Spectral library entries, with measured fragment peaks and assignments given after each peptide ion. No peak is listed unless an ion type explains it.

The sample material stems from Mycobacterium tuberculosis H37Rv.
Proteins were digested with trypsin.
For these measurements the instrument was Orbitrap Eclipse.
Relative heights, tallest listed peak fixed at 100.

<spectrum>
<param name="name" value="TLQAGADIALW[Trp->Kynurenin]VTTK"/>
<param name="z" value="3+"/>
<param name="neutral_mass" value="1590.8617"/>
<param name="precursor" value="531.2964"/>
<mz>129.102 147.113 187.144 215.139 248.160 343.197 349.207 448.276 621.318 638.350 657.320 751.434 822.473</mz>
<relInt>25 22 100 26 18 15 40 37 16 58 40 69 66</relInt>
<annotation>"y1-H2O" "y1" "a2" "b2" "y2" "b3" "y3" "y4" "y5-NH3" "y5" "b7" "y6" "y7"</annotation>
</spectrum>
Certainty: good

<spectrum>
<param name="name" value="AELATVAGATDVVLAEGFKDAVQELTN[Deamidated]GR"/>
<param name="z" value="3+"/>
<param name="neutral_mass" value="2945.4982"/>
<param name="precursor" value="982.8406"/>
<mz>173.092 175.119 201.087 232.141 286.176 314.172 347.169 385.209 468.248 567.314 638.352 690.337 818.401 924.478 974.016 988.502 1082.049 1103.541 1117.567 1146.083 1146.581 1172.585 1181.599 1231.130 1231.632 1281.653 1317.182 1435.716 1436.713</mz>
<relInt>24 11 48 75 11 52 13 22 25 34 11 12 17 13 16 19 18 20 22 52 95 11 100 27 51 22 13 16 20</relInt>
<annotation>"a2" "y1" "b2" "y2" "a3" "b3" "y3" "b4" "b5-H2O" "b6-H2O" "b7-H2O" "y6" "y7" "y17++" "y18++" "y9" "y20++" "y10" "y21++" "y22++" "y22++ 13C" "y23-H2O++" "y23++" "y24++" "y11" "y25++" "y26++" "y13" "y13 13C"</annotation>
</spectrum>
Certainty: firm